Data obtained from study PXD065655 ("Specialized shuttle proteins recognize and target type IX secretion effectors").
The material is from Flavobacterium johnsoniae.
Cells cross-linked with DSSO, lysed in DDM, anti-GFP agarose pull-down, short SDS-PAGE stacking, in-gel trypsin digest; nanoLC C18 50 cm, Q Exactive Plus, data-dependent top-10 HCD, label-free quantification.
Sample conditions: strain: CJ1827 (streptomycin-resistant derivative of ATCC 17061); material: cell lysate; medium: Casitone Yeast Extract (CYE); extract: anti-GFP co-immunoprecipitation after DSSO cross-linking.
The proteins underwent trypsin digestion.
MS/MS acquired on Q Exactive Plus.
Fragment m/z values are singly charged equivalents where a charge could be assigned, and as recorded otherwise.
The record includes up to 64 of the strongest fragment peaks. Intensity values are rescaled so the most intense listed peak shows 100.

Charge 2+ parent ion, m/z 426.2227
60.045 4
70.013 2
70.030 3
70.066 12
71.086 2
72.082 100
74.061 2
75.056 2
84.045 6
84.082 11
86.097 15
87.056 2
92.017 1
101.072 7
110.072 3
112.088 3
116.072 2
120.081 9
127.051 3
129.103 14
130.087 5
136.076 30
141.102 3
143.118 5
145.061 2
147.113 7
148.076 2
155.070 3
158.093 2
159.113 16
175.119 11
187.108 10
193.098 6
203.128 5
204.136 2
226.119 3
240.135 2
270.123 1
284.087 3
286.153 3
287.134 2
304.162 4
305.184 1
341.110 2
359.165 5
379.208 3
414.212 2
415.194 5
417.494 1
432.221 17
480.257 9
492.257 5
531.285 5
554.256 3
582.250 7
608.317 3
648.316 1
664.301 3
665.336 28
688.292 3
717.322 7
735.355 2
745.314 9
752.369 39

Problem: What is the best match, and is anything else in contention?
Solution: VSGQTGFR
How sure: high

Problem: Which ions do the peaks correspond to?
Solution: 72.082 = V immonium; 752.369 = y7; 665.336 = y6; 159.113 = a2; 175.119 = y1; 187.108 = b2; 480.257 = y4; 120.081 = F immonium; 101.072 = Q immonium; 84.045 = Q-NH3 immonium; 60.045 = S immonium; 379.208 = y3; 608.317 = y5; 127.051 = SG-H2O internal; 226.119 = b3-H2O; 112.088 = R-NH3 immonium; 145.061 = SG internal; 287.134 = GQT internal; 158.093 = y1-NH3; 74.061 = T immonium; 648.316 = y6-NH3

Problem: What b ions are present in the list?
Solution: b2.

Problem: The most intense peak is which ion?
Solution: That peak, m/z 72.082, is V immonium: the immonium ion of valine.

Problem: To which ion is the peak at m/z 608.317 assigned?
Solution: The signal at m/z 608.317 corresponds to y5, namely the last 5 residues (QTGFR), charge 1+.